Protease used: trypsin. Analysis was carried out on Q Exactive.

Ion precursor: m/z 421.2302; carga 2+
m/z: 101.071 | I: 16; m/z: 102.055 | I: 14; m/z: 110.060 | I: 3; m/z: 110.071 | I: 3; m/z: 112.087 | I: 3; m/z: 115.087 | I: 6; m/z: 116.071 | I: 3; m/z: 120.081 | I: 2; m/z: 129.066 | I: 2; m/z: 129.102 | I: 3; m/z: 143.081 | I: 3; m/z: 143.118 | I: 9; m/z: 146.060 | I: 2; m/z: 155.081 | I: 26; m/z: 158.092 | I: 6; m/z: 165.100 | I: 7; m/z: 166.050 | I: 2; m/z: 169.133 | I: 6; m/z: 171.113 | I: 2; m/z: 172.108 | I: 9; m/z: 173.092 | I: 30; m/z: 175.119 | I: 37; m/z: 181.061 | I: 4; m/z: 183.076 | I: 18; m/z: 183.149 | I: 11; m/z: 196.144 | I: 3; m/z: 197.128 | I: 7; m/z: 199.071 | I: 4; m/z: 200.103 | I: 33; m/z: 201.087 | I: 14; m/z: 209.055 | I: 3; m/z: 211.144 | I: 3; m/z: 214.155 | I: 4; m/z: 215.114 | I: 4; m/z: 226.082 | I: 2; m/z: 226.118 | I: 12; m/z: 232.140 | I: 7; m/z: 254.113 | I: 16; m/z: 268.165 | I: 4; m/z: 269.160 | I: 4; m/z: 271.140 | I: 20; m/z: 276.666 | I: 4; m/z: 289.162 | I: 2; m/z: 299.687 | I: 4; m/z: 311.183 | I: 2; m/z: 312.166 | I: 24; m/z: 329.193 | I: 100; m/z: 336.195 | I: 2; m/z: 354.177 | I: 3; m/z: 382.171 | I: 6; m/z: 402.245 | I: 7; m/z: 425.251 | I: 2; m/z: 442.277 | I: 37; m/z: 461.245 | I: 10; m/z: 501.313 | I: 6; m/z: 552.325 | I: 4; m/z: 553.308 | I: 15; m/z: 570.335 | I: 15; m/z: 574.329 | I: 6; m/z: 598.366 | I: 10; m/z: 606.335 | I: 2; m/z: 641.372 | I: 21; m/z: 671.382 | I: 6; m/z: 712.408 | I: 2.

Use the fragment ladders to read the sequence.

The precursor is at m/z 421.2302, its charge is 2+, and its neutral mass is 840.446 Da.

Beginning at water plus a proton (19.018), read the y ions from the C-terminus:
y1 175.119: +156.101 = R
y2 232.140: +57.021 = G
y3 329.193: +97.053 = P
y4 442.277: +113.084 = L/I
y5 570.335: +128.058 = Q
y6 641.372: +71.037 = A
y7 712.408: +71.036 = A
Last y ion to MH+: 129.05 = E

Peptide: EAAQIPGR | calculated mass: 840.445 Da. Caveat: nothing in these steps tells L from I.

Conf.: 0.99
Annotated peaks: imm Q 101.071; a1 102.055; imm R-NH3 112.087; internal AA-CO 115.087; internal AA 143.081; internal PG 155.081; y1-NH3 158.092; internal AQ-CO 172.108; a2 173.092; y1 175.119; b2-H2O 183.076; internal IP-CO 183.149; internal AQ 200.103; b2 201.087; internal IP 211.144; y2-NH3 215.114; y2 232.140; b3-H2O 254.113; internal IPG 268.165; internal AAQ 271.140; y3-H2O 311.183; y3-NH3 312.166; y3 329.193; b4-H2O 382.171; y4-NH3 425.251; y4 442.277; y5-NH3 553.308; y5 570.335; y6 641.372; y7 712.408